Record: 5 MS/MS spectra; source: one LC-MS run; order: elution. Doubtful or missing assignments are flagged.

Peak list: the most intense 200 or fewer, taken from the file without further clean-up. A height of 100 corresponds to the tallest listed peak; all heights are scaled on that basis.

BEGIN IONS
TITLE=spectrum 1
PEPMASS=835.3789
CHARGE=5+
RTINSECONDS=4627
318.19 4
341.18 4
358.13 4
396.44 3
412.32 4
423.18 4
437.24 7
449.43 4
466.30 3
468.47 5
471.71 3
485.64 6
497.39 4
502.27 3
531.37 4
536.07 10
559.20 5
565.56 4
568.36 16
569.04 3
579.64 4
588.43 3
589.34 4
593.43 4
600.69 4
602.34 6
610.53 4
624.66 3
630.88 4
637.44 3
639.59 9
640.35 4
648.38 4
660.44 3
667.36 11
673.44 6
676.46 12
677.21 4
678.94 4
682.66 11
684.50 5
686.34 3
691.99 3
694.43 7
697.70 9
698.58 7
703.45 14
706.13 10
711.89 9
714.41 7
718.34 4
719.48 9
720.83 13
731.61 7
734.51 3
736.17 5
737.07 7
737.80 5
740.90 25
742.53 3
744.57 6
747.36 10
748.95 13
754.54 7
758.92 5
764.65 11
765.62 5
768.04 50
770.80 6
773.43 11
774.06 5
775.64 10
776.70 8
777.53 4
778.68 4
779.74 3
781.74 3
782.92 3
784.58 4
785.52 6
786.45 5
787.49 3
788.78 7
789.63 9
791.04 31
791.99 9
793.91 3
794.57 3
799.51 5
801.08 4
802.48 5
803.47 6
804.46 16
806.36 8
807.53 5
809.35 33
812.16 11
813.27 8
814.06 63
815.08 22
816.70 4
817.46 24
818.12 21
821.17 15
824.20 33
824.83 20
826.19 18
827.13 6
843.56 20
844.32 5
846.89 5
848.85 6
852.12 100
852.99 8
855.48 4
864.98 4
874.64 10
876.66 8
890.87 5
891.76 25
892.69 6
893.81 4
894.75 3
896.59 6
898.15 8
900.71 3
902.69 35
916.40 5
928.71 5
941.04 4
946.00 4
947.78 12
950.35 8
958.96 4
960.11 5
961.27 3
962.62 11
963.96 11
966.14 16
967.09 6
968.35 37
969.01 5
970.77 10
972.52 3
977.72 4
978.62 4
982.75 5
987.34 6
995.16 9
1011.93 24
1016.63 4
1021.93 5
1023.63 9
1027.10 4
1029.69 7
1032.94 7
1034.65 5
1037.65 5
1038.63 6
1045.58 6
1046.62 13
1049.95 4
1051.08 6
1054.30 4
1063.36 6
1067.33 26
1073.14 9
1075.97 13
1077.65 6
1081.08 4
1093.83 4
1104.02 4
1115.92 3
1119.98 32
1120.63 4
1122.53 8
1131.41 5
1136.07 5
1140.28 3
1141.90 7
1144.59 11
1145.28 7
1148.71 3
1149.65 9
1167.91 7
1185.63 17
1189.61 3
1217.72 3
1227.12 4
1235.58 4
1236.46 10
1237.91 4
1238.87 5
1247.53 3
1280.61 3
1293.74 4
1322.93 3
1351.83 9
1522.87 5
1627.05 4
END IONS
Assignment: FKTTDYEKQEQEVPGLQSEMTPAPDC[Carbamidomethyl]GETSYQGHQR at M+1
How sure: 40%
Also possible: FKTTDYEKQEQ[Deamidated]EVPGLQSEMTPAPDC[Carbamidomethyl]GETSYQGHQR - 20%; FKTTDYEKQ[Deamidated]EQEVPGLQSEMTPAPDC[Carbamidomethyl]GETSYQGHQR - 20%; FKTTDYEKQEQEVPGLQ[Deamidated]SEMTPAPDC[Carbamidomethyl]GETSYQGHQR - 5%
Fragment ions (top candidate):
  852.12 y15²⁺
  814.06 b13²⁺
  768.04 y13²⁺
  968.35 y26³⁺
  902.69 y16²⁺
  824.20 b21³⁺
  1119.98 b19²⁺
  1075.97 y19²⁺
  947.78 b16²⁺
  1144.59 y10-H2O
  764.65 b12²⁺
  719.48 y12²⁺
  593.43 b5

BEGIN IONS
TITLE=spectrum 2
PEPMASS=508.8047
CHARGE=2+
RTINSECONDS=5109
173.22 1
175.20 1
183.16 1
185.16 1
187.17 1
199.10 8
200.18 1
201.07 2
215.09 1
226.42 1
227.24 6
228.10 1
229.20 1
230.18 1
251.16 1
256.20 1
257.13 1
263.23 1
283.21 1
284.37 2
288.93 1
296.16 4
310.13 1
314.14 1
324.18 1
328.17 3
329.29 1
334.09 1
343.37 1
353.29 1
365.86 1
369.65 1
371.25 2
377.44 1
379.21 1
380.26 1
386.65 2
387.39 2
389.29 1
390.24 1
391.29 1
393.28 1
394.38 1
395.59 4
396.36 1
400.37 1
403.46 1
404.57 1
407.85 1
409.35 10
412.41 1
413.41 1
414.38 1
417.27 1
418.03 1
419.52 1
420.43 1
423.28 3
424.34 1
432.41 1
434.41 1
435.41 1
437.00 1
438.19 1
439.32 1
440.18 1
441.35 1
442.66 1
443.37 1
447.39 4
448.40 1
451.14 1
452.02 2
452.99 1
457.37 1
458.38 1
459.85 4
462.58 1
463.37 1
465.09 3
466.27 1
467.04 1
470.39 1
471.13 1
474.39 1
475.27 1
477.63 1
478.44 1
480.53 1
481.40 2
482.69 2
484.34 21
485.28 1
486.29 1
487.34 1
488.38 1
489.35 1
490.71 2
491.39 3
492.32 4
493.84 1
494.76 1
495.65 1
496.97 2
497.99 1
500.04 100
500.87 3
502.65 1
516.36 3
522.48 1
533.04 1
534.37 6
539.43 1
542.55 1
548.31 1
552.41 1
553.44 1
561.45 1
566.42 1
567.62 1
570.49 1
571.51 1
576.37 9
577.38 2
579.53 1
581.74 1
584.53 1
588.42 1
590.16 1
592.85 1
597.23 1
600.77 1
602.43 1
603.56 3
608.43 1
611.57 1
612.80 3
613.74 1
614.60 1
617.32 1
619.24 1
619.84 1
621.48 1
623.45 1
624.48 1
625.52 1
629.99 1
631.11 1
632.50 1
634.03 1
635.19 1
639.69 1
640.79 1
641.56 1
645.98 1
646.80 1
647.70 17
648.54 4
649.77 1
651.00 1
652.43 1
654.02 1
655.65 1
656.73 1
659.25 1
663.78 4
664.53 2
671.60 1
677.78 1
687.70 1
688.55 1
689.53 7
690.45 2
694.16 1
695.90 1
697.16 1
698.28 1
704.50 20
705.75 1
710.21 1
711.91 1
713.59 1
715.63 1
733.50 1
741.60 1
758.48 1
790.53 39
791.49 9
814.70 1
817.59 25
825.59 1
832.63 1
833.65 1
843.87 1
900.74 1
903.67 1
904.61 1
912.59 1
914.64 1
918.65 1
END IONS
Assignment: LLTLEYVR[Label:13C(6)15N(4)]
How sure: 99%
Also possible: nothing close
Bonds covered: 4 of 7
Fragment ions:
  500.04 prec-H2O²⁺
  790.53 y6
  791.49 y6 isotope
  576.37 y4
  689.53 y5
  227.24 b2
  447.39 y3
  328.17 b3
  423.28 b4-H2O
  690.45 y5 isotope
  577.38 y4 isotope
  424.34 b4-H2O isotope
  448.40 y3 isotope

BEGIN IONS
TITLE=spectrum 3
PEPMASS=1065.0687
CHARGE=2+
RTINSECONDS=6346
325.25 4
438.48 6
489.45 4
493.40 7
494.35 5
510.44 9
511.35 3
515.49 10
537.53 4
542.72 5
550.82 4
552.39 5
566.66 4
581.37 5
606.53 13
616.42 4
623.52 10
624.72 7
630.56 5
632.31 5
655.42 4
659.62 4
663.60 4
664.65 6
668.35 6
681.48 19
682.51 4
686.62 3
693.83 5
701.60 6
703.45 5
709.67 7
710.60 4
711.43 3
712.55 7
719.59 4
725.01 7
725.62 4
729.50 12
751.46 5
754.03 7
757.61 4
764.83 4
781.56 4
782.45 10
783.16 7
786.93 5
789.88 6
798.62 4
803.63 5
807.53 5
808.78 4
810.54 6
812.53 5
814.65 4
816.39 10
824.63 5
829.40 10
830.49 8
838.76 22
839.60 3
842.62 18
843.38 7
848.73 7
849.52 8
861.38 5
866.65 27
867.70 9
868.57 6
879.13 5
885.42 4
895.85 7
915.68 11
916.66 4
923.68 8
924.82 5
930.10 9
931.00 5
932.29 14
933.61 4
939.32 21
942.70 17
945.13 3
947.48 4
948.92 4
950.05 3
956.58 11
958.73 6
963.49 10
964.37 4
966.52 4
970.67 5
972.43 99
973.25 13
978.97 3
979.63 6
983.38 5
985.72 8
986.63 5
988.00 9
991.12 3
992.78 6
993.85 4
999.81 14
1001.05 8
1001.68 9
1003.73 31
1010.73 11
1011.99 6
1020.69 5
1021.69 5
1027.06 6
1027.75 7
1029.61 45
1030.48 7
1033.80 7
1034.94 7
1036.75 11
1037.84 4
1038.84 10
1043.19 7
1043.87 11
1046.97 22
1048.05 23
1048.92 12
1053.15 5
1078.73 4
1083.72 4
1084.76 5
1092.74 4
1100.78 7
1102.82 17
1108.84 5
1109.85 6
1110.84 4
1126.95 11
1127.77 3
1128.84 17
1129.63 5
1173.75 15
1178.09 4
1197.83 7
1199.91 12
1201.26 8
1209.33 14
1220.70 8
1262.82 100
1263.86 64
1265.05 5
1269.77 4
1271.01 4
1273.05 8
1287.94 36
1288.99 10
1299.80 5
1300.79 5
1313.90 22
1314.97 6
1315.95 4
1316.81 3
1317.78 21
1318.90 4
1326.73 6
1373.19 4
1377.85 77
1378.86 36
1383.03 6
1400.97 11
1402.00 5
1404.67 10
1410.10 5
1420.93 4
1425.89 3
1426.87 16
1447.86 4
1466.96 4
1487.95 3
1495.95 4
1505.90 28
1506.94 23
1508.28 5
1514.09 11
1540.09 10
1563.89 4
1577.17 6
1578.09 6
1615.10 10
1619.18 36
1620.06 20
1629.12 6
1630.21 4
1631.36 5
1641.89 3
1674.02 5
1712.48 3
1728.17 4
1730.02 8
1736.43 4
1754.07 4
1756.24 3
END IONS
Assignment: no reliable match

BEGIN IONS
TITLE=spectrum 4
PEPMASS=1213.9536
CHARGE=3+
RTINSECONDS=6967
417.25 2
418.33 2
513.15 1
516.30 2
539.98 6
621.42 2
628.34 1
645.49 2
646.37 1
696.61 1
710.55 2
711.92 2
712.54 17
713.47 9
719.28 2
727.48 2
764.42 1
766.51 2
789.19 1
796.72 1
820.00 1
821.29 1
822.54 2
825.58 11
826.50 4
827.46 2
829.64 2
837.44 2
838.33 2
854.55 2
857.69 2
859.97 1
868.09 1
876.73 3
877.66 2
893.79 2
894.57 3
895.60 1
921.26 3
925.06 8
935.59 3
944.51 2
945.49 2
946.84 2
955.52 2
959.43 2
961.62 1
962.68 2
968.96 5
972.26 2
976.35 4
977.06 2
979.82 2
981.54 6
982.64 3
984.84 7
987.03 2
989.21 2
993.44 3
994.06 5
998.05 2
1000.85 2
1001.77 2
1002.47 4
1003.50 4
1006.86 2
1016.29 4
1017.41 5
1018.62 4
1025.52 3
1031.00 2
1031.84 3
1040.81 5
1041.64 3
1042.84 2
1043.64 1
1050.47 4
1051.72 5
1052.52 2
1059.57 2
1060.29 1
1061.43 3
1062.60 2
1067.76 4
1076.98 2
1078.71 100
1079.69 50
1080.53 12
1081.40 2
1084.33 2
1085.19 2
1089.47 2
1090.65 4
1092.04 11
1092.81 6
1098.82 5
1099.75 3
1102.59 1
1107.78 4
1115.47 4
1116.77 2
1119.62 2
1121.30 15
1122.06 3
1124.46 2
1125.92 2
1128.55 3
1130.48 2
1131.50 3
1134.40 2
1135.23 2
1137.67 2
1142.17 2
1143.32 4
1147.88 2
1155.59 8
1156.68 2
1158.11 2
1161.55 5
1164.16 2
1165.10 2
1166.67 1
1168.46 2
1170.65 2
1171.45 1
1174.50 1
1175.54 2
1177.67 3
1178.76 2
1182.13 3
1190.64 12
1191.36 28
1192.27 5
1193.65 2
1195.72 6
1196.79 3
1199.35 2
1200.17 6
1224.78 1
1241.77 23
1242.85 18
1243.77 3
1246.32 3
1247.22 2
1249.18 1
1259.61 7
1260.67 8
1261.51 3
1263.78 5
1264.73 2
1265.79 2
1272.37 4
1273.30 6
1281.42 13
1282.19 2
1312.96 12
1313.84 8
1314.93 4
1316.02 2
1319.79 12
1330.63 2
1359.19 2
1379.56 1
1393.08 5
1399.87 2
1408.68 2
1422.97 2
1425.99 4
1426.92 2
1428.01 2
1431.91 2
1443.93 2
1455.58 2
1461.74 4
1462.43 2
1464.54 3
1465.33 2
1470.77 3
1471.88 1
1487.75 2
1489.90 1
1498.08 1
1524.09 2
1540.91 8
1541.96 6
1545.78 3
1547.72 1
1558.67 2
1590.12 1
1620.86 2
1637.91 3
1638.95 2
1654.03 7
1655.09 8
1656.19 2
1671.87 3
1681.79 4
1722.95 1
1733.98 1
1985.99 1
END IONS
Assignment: MFSPSPAHFGAEPN[Deamidated]SNTNVIDLAYPGVLPVVNKR
How sure: 35%
Also possible: MFSPSPAHFGAEPNSN[Deamidated]TNVIDLAYPGVLPVVNKR - 15%; MFSPSPAHFGAEPNSNTN[Deamidated]VIDLAYPGVLPVVNKR - 15%; none of these - 35%
Fragment ions (top candidate):
  1078.71 y10
  1079.69 y10 isotope
  1191.36 y22²⁺
  1241.77 y11
  1242.85 y11 isotope
  712.54 y6
  1121.30 y32³⁺
  1281.42 b24²⁺
  1312.96 y12
  1319.79 y25²⁺
  825.58 y7
  713.47 y6 isotope
  1540.91 y14
  925.06 y17-H2O²⁺
  1155.59 b22-H2O²⁺
  1655.09 y15 isotope
  1313.84 y12 isotope
  1259.61 b12
  1654.03 y15
  1541.96 y14 isotope
  1200.17 b23²⁺
  994.06 b19²⁺
  1002.47 b9
  1425.99 y13
  826.50 y7 isotope
  1637.91 y31²⁺
  1059.57 b10
  1085.19 y20²⁺
  516.30 y4
  1426.92 y13 isotope

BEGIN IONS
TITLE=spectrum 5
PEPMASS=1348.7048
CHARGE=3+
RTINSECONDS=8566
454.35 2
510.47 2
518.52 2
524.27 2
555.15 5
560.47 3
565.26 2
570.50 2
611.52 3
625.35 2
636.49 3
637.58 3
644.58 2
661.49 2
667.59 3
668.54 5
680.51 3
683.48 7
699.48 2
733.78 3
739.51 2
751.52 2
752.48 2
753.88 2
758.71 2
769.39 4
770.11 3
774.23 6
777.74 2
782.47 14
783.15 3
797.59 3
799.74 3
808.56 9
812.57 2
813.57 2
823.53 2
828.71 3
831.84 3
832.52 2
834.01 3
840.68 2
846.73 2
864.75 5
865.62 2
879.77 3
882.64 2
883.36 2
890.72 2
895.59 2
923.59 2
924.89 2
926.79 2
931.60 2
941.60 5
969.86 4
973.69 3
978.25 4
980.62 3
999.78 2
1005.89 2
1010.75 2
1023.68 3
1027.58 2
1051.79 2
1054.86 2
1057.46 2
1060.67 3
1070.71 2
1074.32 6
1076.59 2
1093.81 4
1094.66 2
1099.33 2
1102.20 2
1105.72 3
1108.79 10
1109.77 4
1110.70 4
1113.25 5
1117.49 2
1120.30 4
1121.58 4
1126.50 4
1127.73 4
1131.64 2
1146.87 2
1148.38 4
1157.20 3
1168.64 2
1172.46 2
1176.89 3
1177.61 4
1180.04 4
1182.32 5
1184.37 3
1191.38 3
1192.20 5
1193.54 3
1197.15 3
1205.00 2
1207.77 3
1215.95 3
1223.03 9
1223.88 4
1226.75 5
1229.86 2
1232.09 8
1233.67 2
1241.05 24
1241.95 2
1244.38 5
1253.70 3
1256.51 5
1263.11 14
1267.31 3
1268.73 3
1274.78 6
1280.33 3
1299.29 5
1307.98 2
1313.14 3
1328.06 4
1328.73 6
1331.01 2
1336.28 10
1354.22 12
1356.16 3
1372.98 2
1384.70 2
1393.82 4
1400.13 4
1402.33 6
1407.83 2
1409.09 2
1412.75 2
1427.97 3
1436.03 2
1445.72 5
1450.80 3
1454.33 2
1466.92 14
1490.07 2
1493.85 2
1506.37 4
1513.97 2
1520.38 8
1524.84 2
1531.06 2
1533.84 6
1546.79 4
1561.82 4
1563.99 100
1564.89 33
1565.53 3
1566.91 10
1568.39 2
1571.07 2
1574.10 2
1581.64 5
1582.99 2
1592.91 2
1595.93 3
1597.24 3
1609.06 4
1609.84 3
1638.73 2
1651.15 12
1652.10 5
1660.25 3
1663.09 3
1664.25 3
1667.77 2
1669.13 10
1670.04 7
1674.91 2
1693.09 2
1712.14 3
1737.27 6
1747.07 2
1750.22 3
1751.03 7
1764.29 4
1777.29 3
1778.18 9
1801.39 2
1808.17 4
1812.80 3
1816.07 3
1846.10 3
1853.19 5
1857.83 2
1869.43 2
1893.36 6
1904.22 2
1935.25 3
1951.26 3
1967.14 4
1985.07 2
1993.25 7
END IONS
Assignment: LSVLGADLLKETLPSIIEGTNESVPQDDTQATFASNIR at M+1
How sure: 98%
Also possible: nothing close
Bonds covered: 14 of 37
Fragment ions:
  1563.99 y14
  1564.89 y14 isotope
  1241.05 b24²⁺ or b12
  1466.92 y13
  782.47 y14²⁺
  1651.15 b16
  1108.79 y10
  1669.13 b32²⁺
  1778.18 b34²⁺
  1223.03 b12-H2O
  808.56 y7
  1993.25 y18
  1893.36 b18
  1652.10 b16 isotope
  1764.29 b17
  1109.77 y10 isotope
  560.47 y5
  879.77 y8
  1664.25 y15 isotope
  1663.09 y15
  1010.75 b10

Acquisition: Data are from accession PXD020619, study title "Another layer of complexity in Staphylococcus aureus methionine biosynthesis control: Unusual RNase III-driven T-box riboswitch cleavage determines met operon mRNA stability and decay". Species of origin: Staphylococcus aureus subsp. aureus str. Newman. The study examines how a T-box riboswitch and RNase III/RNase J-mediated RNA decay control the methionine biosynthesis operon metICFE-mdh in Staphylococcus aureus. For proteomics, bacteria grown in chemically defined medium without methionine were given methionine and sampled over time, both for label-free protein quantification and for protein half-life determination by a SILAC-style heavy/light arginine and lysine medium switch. Proteins were proteolysed with trypsin. Fragmentation technique: CID. Low-resolution MS/MS; allow 0.5 m/z on fragment masses.